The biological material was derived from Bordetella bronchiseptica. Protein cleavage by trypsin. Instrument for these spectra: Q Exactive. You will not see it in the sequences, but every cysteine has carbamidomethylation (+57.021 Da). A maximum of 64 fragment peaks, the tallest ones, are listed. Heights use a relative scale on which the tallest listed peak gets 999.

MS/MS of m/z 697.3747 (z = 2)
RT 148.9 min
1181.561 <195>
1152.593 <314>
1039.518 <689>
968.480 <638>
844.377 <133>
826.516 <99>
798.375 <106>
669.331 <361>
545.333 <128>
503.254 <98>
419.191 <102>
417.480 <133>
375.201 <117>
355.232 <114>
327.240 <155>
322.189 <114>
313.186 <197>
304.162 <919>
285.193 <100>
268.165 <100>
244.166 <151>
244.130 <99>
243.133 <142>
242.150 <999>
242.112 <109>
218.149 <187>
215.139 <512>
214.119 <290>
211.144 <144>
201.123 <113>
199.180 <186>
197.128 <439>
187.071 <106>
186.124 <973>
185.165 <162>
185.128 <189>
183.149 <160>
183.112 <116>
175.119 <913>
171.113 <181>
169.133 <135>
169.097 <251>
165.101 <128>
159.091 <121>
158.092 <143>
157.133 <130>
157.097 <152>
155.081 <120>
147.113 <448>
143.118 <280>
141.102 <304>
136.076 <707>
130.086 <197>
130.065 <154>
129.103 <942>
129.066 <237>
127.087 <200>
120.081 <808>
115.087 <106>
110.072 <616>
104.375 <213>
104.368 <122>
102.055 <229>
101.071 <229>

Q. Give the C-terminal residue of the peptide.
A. Arginine (R).

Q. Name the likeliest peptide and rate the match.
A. GAILAGLEHLDER (0.99)

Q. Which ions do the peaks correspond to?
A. 101.071 (a2); 102.055 (imm. E); 110.072 (imm. H); 129.066 (b2); 158.092 (y1-NH3); 175.119 (y1); 242.150 (b3); 304.162 (y2); 327.240 (a4); 355.232 (b4); 419.191 (y3); 669.331 (y5); 798.375 (y6); 968.480 (y8); 1039.518 (y9); 1152.593 (y10)

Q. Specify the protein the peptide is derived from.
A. PF12447 family protein (L490_4310, A0ABR4RJ94), residues 440 to 452.

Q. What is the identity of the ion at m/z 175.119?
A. Ion: y1. m/z: 175.119. Corresponds to the last residue (R), charge 1+.

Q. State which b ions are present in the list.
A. b2, b3 and b4.